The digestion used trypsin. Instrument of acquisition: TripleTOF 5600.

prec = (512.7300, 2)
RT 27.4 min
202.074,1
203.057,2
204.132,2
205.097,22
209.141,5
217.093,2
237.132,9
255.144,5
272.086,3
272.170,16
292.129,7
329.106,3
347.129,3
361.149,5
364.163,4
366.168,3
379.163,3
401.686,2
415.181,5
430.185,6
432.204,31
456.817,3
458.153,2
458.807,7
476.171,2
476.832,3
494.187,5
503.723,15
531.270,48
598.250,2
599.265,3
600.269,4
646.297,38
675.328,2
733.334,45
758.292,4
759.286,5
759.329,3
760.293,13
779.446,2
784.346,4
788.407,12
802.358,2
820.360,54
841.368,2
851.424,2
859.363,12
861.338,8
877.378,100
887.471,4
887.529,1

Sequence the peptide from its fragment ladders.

The precursor's neutral mass is 1023.445 Da, given m/z 512.7300 and charge 2+.

y series, C-terminal end first, starting from the mass of water plus a proton (19.018):
y2 272.170: +253.152 = a gap that could be P + R
y3 432.204: +160.034 = C(+57.02)
y4 531.270: +99.066 = V
y5 646.297: +115.027 = D
y6 733.334: +87.037 = S
y7 820.360: +87.026 = S
y8 877.378: +57.018 = G
Final y -> MH+: 147.07 = F

b series read N-terminus first; origin at a proton (1.007):
b2 205.097: +204.090 = a gap that could be F + G
b3 292.129: +87.032 = S
b4 379.163: +87.034 = S
b5 494.187: +115.024 = D

Sequence with mass gaps: FGSSDVC(+57.02)[gap 253.152].

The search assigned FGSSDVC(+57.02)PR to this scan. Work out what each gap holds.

PR accounts for the 253.152 gap (calc. 253.154).
Peptide mass: 1023.444 Da (calculated).

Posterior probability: 99%
Explained peaks: b2 205.097, y2-NH3 255.144, y2 272.170, b3 292.129, b4-H2O 361.149, b4 379.163, y8-H2O^2+ 430.185, y3 432.204, b5 494.187, parent-H2O^2+ 503.723, y4 531.270, y5 646.297, y6 733.334, y7-H2O 802.358, y7 820.360, y8-H2O 859.363, y8 877.378